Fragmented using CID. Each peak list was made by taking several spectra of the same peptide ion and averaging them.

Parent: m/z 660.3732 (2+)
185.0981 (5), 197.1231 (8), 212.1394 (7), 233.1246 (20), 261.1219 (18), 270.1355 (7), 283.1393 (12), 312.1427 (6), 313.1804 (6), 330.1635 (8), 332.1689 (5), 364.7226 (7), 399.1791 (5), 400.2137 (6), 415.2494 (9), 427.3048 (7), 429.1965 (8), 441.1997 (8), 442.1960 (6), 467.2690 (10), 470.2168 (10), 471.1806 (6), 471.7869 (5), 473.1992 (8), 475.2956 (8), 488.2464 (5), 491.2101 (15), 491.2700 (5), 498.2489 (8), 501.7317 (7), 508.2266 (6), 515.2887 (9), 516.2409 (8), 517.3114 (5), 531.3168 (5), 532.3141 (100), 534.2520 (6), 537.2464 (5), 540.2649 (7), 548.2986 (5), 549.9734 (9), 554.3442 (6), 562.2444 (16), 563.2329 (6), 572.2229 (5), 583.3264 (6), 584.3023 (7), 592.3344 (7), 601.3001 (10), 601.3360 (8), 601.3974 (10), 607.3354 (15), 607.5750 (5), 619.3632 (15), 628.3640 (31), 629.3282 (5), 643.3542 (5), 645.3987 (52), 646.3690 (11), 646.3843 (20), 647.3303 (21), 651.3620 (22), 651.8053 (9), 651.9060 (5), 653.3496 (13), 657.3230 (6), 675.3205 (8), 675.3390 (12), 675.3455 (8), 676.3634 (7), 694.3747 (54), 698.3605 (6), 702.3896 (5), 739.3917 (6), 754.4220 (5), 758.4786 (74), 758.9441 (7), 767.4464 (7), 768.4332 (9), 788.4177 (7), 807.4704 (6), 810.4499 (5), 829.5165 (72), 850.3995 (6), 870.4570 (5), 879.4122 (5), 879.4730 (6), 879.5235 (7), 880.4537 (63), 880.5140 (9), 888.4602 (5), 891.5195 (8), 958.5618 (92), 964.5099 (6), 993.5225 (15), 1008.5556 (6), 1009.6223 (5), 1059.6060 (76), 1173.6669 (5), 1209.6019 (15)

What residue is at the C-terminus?
The residue is arginine (R).

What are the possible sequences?
M[Oxidation]LTEALLPLFR
Match probability: 99%

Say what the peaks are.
{"532.31": "y4", "958.56": "y8", "1059.61": "y9", "758.48": "y6", "829.52": "y7", "645.40": "y5", "628.36": "y5-NH3", "651.36": "precursor-H2O++", "647.33": "a6", "233.12": "a2", "261.12": "b2", "562.24": "b5", "491.21": "b4", "675.34": "b6", "515.29": "y4-NH3", "473.20": "b4-H2O", "498.25": "b5-CH4SO", "197.12": "b2-CH4SO", "788.42": "b7", "657.32": "b6-H2O", "534.25": "a5"}

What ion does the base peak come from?
m/z 532.3141 = y4; the last 4 residues (PLFR), charge 1+.

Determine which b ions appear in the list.
b2, b4, b5, b6 and b7.